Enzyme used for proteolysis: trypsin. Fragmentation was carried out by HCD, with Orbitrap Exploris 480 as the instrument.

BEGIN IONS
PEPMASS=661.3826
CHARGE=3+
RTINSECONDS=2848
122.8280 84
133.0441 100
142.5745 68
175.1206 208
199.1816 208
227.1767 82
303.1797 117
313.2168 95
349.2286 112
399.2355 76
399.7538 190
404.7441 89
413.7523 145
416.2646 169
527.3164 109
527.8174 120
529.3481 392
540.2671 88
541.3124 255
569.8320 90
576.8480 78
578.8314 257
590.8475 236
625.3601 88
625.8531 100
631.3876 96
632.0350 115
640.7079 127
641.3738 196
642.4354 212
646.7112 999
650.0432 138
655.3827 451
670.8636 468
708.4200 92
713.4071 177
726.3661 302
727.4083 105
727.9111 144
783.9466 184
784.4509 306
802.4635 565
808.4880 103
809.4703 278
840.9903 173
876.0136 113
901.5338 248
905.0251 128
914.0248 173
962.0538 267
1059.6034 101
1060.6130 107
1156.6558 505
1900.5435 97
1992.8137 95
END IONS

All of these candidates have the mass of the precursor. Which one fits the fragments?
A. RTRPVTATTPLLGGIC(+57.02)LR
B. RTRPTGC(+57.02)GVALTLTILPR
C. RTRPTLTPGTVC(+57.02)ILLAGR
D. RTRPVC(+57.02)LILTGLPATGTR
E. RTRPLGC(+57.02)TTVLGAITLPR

Option C.

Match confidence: very high, 99%
Peaks accounted for:
- 175.1206: y1 +R
- 303.1797: y3 +AG
- 416.2646: y4 +L
- 529.3481: y5 +L
- 642.4354: y6 +I
- 802.4635: y7 +C(+57.02)
- 901.5338: y8 +V
- 1059.6034: y10 +GT
- 1156.6558: y11 +P
- 578.8314: y11++
- 413.7523: b7++
- 541.3124: b10++ +PGT
- 590.8475: b11++ +V
- 670.8636: b12++ +C(+57.02)
- 727.4083: b13++ +I
- 783.9466: b14++ +L
- 876.0136: b16++ +LA
- 399.2355: y4-NH3
- 569.8320: y11-H2O++
- 727.9111: y14-NH3++
- 708.4200: b6-NH3
- 808.4880: b7-H2O
- 809.4703: b7-NH3
- 404.7441: b7-H2O++
- 655.3827: p-H2O+++
- 199.1816: internal-IL-CO
- 227.1767: internal-IL
- 133.0441: Imm-C(cam)
- 784.4509: b14++ iso1
- 1060.6130: y10 iso1